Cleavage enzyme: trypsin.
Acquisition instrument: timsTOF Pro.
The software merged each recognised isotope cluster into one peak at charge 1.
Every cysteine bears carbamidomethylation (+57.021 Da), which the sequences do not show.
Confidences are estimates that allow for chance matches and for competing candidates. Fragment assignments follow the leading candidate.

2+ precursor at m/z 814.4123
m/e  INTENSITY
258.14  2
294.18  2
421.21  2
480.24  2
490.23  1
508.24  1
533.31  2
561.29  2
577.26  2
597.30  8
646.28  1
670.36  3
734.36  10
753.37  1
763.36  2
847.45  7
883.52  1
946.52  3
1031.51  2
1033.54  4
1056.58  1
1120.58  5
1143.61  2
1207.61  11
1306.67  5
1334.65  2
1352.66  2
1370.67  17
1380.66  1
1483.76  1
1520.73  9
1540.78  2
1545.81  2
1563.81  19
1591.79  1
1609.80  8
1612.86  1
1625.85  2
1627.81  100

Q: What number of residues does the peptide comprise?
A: Residue count: 15.

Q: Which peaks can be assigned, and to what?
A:
258.14 b3
294.18 y2
421.21 b4
480.24 a5
490.23 b5-H2O
508.24 b5
533.31 y5-CH4SO
577.26 b6-H2O
597.30 y5
670.36 y6-CH4SO
734.36 y6
763.36 b8-H2O
847.45 y7
946.52 y8
1031.51 b10
1033.54 y9
1056.58 y10-CH4SO
1120.58 y10
1143.61 y11-CH4SO
1207.61 y11
1306.67 y12-CH4SO
1334.65 b13
1352.66 y12-H2O
1370.67 y12
1483.76 y13
1540.78 y14
1627.81 parent

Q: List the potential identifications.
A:
- SGIYSSSVLHGM(+15.99)VFK (confident)

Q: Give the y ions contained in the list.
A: y2, y5, y6, y7, y8, y9, y10, y11, y12, y13 and y14.

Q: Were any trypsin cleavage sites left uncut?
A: No missed cleavages.

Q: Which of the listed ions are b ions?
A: b3, b4, b5, b10 and b13.